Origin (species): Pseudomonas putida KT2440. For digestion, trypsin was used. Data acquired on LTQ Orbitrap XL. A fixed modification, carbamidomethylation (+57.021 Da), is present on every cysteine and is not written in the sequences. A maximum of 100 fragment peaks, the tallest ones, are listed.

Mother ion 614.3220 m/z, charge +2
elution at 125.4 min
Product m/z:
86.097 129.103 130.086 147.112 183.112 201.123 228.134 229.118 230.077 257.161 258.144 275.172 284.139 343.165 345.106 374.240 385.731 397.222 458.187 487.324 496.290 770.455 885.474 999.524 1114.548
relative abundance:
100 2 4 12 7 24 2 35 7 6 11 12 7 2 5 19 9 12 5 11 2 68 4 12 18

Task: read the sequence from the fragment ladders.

The precursor m/z of 614.3220 at charge 2+ translates to a neutral mass of 1226.629 Da.

y ions: C-terminus first, starting mass water plus a proton (19.018):
y1 147.112: +128.094 = K
y2 275.172: +128.060 = Q
y3 374.240: +99.068 = V
y4 487.324: +113.084 = L/I
y6 770.455: +283.131 = a gap (could be P + W, in either order)
y7 885.474: +115.019 = D
y8 999.524: +114.050 = N
y9 1114.548: +115.024 = D
Remainder from the last y ion to MH+: 113.09 = L/I

The b series goes from the N-terminus, and its starting value is a proton (1.007):
b2 229.118: +228.111 = a gap (could be D + L/I, or E + V, or M + P, in either order)
b3 343.165: +114.047 = N
b4 458.187: +115.022 = D

That gives LDND{283.131}LVQK; these steps do not settle the rest. I and L are not distinguished.

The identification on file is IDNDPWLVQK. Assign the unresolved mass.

- PW: calculated 283.132, observed 283.131
Peptide mass: 1226.630 Da (calculated).

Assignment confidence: near certain
Peak labels:
  86.097 imm(L/I)
  129.103 y1-18
  130.086 y1-17
  147.112 y1
  201.123 a2
  228.134 internal VQ
  229.118 b2
  230.077 internal DN
  257.161 y2-18
  258.144 y2-17
  275.172 y2
  284.139 internal PW
  343.165 b3
  345.106 internal DND
  374.240 y3
  385.731 y6^2
  397.222 internal PWL
  458.187 b4
  487.324 y4
  496.290 internal PWLV
  770.455 y6
  885.474 y7
  999.524 y8
  1114.548 y9